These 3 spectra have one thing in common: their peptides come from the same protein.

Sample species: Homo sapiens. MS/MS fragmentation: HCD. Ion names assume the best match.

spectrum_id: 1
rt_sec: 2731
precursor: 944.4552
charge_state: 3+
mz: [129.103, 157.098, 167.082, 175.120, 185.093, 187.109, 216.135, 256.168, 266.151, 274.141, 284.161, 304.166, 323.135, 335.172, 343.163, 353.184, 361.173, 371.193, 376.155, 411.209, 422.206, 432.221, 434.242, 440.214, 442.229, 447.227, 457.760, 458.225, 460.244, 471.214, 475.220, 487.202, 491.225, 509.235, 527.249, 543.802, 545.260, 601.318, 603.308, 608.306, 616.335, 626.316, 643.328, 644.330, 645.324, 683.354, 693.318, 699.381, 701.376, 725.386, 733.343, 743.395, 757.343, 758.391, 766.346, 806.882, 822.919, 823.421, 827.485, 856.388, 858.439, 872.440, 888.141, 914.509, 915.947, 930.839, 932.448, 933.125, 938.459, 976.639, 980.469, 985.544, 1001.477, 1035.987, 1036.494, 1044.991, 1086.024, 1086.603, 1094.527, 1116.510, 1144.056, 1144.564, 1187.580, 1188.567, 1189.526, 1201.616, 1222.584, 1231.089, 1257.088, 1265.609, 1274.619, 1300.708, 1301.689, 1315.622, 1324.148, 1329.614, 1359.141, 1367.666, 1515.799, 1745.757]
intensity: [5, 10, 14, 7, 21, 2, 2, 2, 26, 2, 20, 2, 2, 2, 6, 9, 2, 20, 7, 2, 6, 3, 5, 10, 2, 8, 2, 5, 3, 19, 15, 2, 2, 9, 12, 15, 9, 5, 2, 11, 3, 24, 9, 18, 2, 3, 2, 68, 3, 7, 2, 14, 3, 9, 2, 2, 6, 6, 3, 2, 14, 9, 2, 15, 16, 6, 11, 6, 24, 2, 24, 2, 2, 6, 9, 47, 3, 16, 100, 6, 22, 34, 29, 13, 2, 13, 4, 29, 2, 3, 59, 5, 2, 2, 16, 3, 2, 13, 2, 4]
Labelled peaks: 175.120 [y(1)], 304.166 [y(2)], 432.221 [y(3)], 699.381 [y(6)], 827.485 [y(7)], 914.509 [y(8)], 457.760 [y(8)++], 985.544 [y(9)], 1086.603 [y(10)], 543.802 [y(10)++], 1201.616 [y(11)], 601.318 [y(11)++], 1300.708 [y(12)], 701.376 [y(13)++], 1515.799 [y(14)], 758.391 [y(14)++], 822.919 [y(15)++], 858.439 [y(16)++], 915.947 [y(17)++], 980.469 [y(18)++], 1044.991 [y(19)++], 1094.527 [y(20)++], 1144.056 [y(21)++], 1187.580 [y(22)++], 1231.089 [y(23)++], 1274.619 [y(24)++], 1324.148 [y(25)++], 1367.666 [y(26)++], 185.093 [b(2)], 284.161 [b(3)], 371.193 [b(4)], 458.225 [b(5)], 545.260 [b(6)], 644.330 [b(7)], 743.395 [b(8)], 872.440 [b(9)], 1001.477 [b(10)], 1116.510 [b(11)], 1745.757 [b(17)], 1035.987 [y(19)-H2O++], 1036.494 [y(19)-NH3++], 1086.024 [y(20)-NH3++], 1222.584 [y(23)-NH3++], 1265.609 [y(24)-H2O++], 1315.622 [y(25)-NH3++], 1359.141 [y(26)-NH3++], 167.082 [b(2)-H2O], 266.151 [b(3)-H2O], 353.184 [b(4)-H2O], 440.214 [b(5)-H2O], 527.249 [b(6)-H2O], 626.316 [b(7)-H2O], 725.386 [b(8)-H2O], 157.098 [a(2)], 256.168 [a(3)], 616.335 [a(7)], 938.459 [precursor-H2O+++], 187.109 [internal SV], 216.135 [internal SK], 274.141 [internal SVS], 361.173 [internal SVSS], 823.421 [y(15)++ 13C], 1144.564 [y(21)++ 13C]
Assignment: PSVSSSVVEEDAENTVDTASKPGLQER (confident)

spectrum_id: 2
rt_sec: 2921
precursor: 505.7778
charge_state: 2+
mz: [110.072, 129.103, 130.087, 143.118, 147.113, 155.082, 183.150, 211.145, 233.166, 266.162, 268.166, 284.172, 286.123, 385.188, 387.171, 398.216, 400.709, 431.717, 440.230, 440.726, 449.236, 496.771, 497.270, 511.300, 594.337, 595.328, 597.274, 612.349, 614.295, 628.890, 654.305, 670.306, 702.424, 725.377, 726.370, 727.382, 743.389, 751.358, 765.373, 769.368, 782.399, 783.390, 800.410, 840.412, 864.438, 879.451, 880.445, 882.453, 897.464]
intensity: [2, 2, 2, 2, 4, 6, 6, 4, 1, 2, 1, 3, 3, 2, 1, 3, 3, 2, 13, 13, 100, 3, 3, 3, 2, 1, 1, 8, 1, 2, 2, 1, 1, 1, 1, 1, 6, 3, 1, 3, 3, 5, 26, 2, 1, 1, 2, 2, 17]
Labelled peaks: 147.113 [y(1)], 284.172 [y(2)], 398.216 [y(3)], 511.300 [y(4)], 612.349 [y(5)], 743.389 [y(6)], 800.410 [y(7)], 400.709 [y(7)++], 897.464 [y(8)], 449.236 [y(8)++], 211.145 [b(2)], 268.166 [b(3)], 727.382 [b(7)], 864.438 [b(8)], 129.103 [y(1)-H2O], 130.087 [y(1)-NH3], 266.162 [y(2)-H2O], 594.337 [y(5)-H2O], 725.377 [y(6)-H2O], 782.399 [y(7)-H2O], 783.390 [y(7)-NH3], 879.451 [y(8)-H2O], 880.445 [y(8)-NH3], 440.230 [y(8)-H2O++], 440.726 [y(8)-NH3++], 595.328 [b(6)-H2O], 183.150 [a(2)], 496.771 [precursor-H2O++], 497.270 [precursor-NH3++], 155.082 [internal PG], 286.123 [internal PGM], 387.171 [internal PGMT], 614.295 [internal PGMTLN], 110.072 [imm(H)]
Assignment: IPGMTLNHK (confident)

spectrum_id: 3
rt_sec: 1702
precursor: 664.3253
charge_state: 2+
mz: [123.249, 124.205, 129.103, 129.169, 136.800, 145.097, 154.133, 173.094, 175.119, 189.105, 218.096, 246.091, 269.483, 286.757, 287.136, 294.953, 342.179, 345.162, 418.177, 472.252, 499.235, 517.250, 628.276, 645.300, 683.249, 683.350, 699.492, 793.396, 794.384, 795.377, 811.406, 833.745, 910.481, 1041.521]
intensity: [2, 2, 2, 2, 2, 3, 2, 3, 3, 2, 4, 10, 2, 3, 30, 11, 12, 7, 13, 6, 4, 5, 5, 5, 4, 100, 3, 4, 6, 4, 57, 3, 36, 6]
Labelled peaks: 175.119 [y(1)], 472.252 [y(4)], 683.350 [y(6)], 342.179 [y(6)++], 811.406 [y(7)], 910.481 [y(8)], 1041.521 [y(9)], 287.136 [b(2)], 418.177 [b(3)], 517.250 [b(4)], 645.300 [b(5)], 793.396 [y(7)-H2O], 794.384 [y(7)-NH3], 499.235 [b(4)-H2O], 628.276 [b(5)-NH3]
Assignment: [+42.0106]-PFMVQPNPEAR (probable)

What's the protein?
Tubby-related protein 3 (TULP3, O75386).

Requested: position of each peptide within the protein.
PFMVQPNPEAR (46-56), PSVSSSVVEEDAENTVDTASKPGLQER (101-127), IPGMTLNHK (325-333).

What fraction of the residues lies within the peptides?
47 of 442 residues; coverage 11%.